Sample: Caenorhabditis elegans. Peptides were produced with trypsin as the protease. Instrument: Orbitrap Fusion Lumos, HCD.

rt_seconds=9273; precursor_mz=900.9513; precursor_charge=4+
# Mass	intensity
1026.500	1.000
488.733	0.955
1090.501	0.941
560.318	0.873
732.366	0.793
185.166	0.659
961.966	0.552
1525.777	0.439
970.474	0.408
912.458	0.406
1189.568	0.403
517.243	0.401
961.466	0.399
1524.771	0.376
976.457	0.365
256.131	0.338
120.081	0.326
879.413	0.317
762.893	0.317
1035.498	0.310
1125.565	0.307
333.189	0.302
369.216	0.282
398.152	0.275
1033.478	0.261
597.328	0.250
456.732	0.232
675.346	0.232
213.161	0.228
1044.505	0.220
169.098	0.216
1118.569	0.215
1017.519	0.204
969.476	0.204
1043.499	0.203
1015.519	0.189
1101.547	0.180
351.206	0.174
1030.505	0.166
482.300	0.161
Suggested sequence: VIPASLLDESTVFHINPC(cam)GTFIVGGPM(ox)GDAGVTGR [strong]
Calculated monoisotopic mass: 3599.7752 Da
Intensity explained: 67%
Protein match: Probable S-adenosylmethionine synthase 1 (sams-1, O17680)
Protein positions: 217-251
Precursor neutral mass: 3599.776 Da
Fragment assignments: 333.189 -> y3, 560.318 -> y6, 675.346 -> y7, 732.366 -> y8, 976.457 -> y10, 488.733 -> y10++, 1033.478 -> y11, 517.243 -> y11++, 1090.501 -> y12, 1189.568 -> y13, 213.161 -> b2, 912.458 -> y10-CH4SO, 456.732 -> y10-CH4SO++, 969.476 -> y11-CH4SO, 1026.500 -> y12-CH4SO, 1125.565 -> y13-CH4SO, 185.166 -> a2, 169.098 -> int PA, 256.131 -> int PAS, 369.216 -> int IPAS, 482.300 -> int PASLL, 597.328 -> int PASLLD, 120.081 -> Imm-F